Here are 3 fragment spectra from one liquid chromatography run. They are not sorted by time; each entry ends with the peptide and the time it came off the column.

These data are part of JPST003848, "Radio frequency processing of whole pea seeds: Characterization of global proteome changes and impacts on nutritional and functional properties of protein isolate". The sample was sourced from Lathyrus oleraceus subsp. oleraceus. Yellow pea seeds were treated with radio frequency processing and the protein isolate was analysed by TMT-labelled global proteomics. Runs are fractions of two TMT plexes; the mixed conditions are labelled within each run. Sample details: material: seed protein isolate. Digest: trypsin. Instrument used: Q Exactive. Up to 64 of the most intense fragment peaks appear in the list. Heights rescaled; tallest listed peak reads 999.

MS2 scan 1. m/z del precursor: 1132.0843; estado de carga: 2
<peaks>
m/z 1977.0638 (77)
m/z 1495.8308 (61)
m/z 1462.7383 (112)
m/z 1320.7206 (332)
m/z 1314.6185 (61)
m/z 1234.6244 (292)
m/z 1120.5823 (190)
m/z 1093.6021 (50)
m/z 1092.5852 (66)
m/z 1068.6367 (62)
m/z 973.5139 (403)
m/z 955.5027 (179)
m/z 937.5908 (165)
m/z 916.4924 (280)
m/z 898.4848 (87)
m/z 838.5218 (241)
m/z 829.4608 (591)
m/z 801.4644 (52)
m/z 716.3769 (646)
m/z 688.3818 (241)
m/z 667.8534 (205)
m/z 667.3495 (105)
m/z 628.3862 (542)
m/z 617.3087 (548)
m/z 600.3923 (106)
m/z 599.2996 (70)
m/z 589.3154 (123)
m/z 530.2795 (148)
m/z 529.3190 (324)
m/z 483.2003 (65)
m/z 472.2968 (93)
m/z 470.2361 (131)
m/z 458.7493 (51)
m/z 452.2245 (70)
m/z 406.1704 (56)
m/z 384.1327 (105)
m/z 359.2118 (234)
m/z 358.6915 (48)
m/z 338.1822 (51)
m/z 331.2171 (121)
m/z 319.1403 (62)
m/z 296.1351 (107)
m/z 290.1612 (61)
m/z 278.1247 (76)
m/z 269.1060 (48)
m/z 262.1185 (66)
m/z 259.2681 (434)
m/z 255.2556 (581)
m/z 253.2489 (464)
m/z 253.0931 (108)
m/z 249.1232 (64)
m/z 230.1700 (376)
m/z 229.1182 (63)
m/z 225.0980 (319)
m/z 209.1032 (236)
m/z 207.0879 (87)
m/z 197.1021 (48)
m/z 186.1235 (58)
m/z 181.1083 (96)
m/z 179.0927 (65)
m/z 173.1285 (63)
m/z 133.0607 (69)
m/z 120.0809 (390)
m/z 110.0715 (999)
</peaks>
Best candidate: (tmt)-EGNSVLSGFNVEFLAHSLN [0.99]
Marked peaks:
110.0715	Imm-H
120.0809	Imm-F
133.0607	y1
181.1083	internal AH-CO
197.1021	internal HS-CO
207.0879	internal HS-H2O
209.1032	internal AH
225.0980	internal HS
229.1182	y2-NH3
230.1700	cleaved tag
262.1185	internal FN
278.1247	internal AHS-H2O
296.1351	internal AHS
319.1403	internal GFN
331.2171	a1
338.1822	internal HSL
359.2118	b1
406.1704	internal SGFN
452.2245	y4-H2O
470.2361	y4
530.2795	b3
589.3154	a4
599.2996	b4-H2O
617.3087	b4
688.3818	a5
716.3769	b5
801.4644	a6
829.4608	b6
898.4848	b7-H2O
916.4924	b7
955.5027	b8-H2O
973.5139	b8
1092.5852	a9
1120.5823	b9
1234.6244	b10
1462.7383	b12
RT: 83.1 min

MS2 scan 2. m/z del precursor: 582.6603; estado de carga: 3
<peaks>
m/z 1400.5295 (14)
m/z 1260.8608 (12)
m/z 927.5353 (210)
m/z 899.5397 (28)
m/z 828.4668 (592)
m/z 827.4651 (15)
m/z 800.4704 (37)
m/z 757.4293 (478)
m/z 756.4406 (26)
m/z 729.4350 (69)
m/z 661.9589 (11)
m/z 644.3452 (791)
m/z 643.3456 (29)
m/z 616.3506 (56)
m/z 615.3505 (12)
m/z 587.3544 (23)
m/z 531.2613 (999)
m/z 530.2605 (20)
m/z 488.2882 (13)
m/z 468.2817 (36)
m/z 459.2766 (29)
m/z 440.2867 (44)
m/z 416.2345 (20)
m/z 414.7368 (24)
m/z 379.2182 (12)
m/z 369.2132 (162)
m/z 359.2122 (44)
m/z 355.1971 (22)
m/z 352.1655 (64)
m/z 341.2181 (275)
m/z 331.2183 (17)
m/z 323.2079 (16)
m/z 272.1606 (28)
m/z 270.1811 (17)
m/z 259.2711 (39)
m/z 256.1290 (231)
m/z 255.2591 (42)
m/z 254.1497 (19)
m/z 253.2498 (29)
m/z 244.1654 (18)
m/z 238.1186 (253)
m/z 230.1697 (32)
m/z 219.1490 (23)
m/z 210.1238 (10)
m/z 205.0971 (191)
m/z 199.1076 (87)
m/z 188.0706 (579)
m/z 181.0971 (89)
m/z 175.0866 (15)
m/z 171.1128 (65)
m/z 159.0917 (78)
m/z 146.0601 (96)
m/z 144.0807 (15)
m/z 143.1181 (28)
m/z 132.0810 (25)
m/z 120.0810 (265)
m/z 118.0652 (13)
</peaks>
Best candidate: (tmt)-EGDIIAVPTGIVFW [0.99]
Marked peaks:
120.0810	Imm-F
143.1181	internal AV-CO
159.0917	Imm-W
171.1128	internal AV
181.0971	internal PT-H2O
199.1076	internal PT
205.0971	y1
230.1697	cleaved tag
238.1186	internal PTG-H2O
254.1497	internal TGI-H2O
256.1290	internal PTG
270.1811	internal GIV
272.1606	internal TGI
331.2183	a1
352.1655	y2
355.1971	internal VPTG
359.2122	b1
369.2132	internal AVPT
416.2345	b2
468.2817	internal PTGIV
531.2613	b3
615.3505	internal PTGIVF
616.3506	a4
644.3452	b4
729.4350	a5
757.4293	b5
800.4704	a6
828.4668	b6
899.5397	a7
927.5353	b7
RT: 104.1 min

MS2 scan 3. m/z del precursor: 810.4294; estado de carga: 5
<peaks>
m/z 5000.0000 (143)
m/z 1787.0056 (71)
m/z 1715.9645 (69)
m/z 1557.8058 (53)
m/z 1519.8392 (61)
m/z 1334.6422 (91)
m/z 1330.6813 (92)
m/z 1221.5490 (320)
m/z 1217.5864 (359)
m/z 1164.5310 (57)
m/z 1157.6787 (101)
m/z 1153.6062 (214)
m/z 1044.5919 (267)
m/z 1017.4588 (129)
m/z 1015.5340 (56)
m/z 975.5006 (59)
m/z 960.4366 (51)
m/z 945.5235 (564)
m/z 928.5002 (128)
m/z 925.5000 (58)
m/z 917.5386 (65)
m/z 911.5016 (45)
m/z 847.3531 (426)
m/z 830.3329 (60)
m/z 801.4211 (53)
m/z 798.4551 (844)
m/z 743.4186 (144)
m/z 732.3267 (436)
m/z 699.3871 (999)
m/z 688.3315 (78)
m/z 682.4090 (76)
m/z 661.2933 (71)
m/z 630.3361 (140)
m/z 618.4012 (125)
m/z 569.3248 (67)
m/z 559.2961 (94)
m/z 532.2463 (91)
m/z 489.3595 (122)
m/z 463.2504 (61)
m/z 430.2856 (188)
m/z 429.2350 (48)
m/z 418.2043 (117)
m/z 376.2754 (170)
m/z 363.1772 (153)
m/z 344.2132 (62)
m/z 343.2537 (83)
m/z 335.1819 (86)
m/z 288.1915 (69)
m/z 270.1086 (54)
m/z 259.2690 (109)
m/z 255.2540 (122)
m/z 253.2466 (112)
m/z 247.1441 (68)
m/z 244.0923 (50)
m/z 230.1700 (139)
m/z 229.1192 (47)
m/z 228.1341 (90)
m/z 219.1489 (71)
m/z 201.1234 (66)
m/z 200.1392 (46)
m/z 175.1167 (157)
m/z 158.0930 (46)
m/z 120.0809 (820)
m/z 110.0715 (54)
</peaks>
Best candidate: (tmt)-LSPGDVFVIPAGHPVAINASSDLNLIGFGIN(deam)AENNER [0.99]
Marked peaks:
110.0715	Imm-H
120.0809	Imm-F
158.0930	y1-NH3
175.1167	y1
200.1392	internal IN-CO
201.1234	internal DL-CO
219.1489	internal VF-CO
228.1341	internal IN
229.1192	internal DL
230.1700	cleaved tag
244.0923	internal EN
247.1441	internal VF
270.1086	internal PGD
343.2537	b1
363.1772	internal PAGH
418.2043	y3
430.2856	b2
532.2463	y4
559.2961	internal PAGHPV
661.2933	y5
699.3871	b5
732.3267	y6
798.4551	b6
830.3329	y7-NH3
847.3531	y7
945.5235	b7
960.4366	y8
1017.4588	y9
1044.5919	b8
1157.6787	b9
1164.5310	y10
1221.5490	y11
1334.6422	y12
1519.8392	b13
1715.9645	b15
1787.0056	b16
RT: 92.7 min